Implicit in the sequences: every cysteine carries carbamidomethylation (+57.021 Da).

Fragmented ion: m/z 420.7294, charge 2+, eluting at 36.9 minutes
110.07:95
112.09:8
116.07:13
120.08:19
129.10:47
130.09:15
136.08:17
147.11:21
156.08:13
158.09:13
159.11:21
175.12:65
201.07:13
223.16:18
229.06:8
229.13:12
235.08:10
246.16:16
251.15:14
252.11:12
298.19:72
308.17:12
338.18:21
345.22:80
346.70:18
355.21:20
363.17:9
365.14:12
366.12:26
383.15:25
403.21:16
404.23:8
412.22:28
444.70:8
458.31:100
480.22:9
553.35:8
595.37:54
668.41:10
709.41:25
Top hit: MNHIVAR, 99%
Formula: C35H61N13O9S; Bond coverage: 6 of 6; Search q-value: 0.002; Residues whose order the peaks leave open: none
Marked peaks: 110.07 H immonium | 112.09 R-NH3 immonium | 158.09 y1-NH3 | 175.12 y1 | 223.16 int. HI-CO | 229.06 b2-NH3 | 229.13 y2-NH3 | 246.16 y2 | 251.15 int. HI | 252.11 int. NH | 298.19 y5++ | 345.22 y3 | 346.70 y6-NH3++ | 355.21 y6++ | 365.14 b3-H2O | 366.12 b3-NH3 | 383.15 b3 | 412.22 parent-NH3++ | 458.31 y4 | 595.37 y5 | 709.41 y6

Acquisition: Protease: trypsin. For these measurements the instrument was Orbitrap Exploris 480 and fragmentation was done by HCD.